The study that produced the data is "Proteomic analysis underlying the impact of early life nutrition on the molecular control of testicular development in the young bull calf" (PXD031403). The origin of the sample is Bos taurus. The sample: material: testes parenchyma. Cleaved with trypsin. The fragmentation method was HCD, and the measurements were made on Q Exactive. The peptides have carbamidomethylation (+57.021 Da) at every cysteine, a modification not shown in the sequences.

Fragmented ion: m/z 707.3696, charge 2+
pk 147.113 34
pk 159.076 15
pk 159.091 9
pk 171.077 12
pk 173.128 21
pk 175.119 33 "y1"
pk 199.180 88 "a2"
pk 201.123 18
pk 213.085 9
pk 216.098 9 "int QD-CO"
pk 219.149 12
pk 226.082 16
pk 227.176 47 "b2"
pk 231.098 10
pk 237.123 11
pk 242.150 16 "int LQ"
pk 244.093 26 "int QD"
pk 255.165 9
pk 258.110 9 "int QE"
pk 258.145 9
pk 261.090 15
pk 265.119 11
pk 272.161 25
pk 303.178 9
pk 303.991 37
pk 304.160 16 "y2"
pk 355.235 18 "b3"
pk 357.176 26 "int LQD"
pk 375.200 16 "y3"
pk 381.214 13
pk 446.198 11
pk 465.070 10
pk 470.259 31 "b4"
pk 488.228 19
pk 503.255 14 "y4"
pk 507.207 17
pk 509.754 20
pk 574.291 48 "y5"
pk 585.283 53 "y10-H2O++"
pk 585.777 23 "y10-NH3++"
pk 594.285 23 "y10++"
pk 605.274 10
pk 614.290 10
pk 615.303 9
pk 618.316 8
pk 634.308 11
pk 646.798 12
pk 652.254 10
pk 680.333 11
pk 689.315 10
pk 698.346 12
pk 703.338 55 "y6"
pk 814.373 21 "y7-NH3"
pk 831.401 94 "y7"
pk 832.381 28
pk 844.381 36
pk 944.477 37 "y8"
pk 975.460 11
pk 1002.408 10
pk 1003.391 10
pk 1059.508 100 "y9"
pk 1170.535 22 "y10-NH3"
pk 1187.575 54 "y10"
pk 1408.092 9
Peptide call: LLQDLQEAQAER (confidence 0.99)
PTMs: none | Mass error: -0.9 ppm | Cleavages seen: 10 of 11 | Taxon: Bos taurus